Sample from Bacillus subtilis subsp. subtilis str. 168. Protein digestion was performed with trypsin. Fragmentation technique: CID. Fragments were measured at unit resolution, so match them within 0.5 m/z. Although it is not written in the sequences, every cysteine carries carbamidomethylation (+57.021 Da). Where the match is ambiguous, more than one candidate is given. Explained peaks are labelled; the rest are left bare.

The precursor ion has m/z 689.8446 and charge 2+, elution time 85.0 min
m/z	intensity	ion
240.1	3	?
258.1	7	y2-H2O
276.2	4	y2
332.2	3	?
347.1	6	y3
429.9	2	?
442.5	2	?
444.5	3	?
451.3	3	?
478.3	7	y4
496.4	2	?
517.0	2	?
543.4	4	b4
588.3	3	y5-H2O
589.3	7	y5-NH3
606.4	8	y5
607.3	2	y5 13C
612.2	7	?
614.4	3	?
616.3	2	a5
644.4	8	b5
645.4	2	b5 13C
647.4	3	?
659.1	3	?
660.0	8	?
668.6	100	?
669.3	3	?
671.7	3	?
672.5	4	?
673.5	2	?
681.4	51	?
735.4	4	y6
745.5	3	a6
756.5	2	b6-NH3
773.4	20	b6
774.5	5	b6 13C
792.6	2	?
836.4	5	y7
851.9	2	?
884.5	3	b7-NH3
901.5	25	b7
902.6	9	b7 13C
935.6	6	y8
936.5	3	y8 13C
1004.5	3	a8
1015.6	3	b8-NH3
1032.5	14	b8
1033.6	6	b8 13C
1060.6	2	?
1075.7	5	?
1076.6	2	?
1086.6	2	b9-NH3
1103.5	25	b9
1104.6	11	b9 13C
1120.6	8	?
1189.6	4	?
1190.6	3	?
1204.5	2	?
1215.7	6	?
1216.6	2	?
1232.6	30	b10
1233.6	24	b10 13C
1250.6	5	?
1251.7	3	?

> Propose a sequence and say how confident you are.
[+43.0058]-LMRVTEQMAEK
Match probability: 90%
Other possibilities: -

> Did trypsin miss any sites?
1 missed, following R3.

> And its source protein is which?
Nucleoside diphosphate kinase (ndk, P31103), residues 38 to 48.

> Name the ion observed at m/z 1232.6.
m/z 1232.6: b10, the first 10 residues (LMRVTEQMAE), charge 1+.

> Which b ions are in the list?
b4, b5, b6, b7, b8, b9 and b10.